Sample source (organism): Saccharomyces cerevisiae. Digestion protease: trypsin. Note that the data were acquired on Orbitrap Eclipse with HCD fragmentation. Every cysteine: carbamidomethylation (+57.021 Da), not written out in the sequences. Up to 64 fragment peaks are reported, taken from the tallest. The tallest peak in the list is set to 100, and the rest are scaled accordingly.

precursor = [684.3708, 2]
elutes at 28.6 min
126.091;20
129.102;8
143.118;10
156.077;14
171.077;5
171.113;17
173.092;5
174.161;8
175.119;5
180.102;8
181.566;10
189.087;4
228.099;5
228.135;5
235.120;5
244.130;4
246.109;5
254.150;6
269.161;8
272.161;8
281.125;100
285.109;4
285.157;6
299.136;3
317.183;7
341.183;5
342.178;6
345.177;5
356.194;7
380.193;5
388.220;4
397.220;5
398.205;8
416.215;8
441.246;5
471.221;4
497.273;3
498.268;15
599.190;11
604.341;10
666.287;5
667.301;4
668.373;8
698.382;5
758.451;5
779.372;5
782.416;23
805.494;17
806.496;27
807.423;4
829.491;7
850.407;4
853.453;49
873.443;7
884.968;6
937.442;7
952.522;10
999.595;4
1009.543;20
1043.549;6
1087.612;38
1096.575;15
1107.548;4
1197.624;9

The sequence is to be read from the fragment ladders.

The 2+ precursor ion, m/z 684.3708, has neutral mass 1366.727 Da.

y-ion ladder, read starting at the C-terminus, from H2O plus a proton (19.018):
y1 156.077: +137.059 = H
y2 269.161: +113.084 = L/I
y3 397.220: +128.059 = Q
y4 498.268: +101.048 = T
y? 668.373: +170.105 = possibly A + V, or G + L/I (order not shown)
y? 782.416: +114.043 = N
y? 853.453: +71.037 = A
y? 952.522: +99.069 = V
y? 1009.543: +57.021 = G
y? 1096.575: +87.032 = S
y? 1197.624: +101.049 = T
How far from the last y ion to MH+? 170.11 = possibly A + V, or G + L/I (order not shown)

b-ion ladder, read starting at the N-terminus, from a single proton (1.007):
b2 171.113: +170.106 = possibly A + V, or G + L/I (order not shown)
b3 272.161: +101.048 = T
b5 416.215: +144.054 = possibly G + S (order not shown)

Partial sequence: [170.106]TSGVAN[170.105]TQLH. L stands for leucine or isoleucine, which have the same mass.

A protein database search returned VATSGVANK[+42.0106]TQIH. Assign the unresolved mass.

VA accounts for the 170.106 gap (calc. 170.106).
K[+42.0106] accounts for the 170.105 gap (calc. 170.106).
Calculated mass 1366.720 Da; observed 1366.727 Da.

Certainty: confident, 99%
Annotation: y1 156.08, y2 269.16, y3 397.22, y4 498.27, y5 668.37, y6 782.42, y7 853.45, y8 952.52, y9 1009.54, y10 1096.58, y11 1197.62, b2 171.11, b3 272.16, b5 416.22, y3-NH3 380.19, b3-H2O 254.15, b4-H2O 341.18, b5-H2O 398.21, b6-H2O 497.27, a2 143.12, a5 388.22, int TSG-H2O 228.10, int GVA 228.14, int SGV 244.13, int TSG 246.11, int VAN 285.16, int GVAN 342.18, int TSGV 345.18, int ANK[+42.0106] 356.19, imm K(ac)-NH3 126.09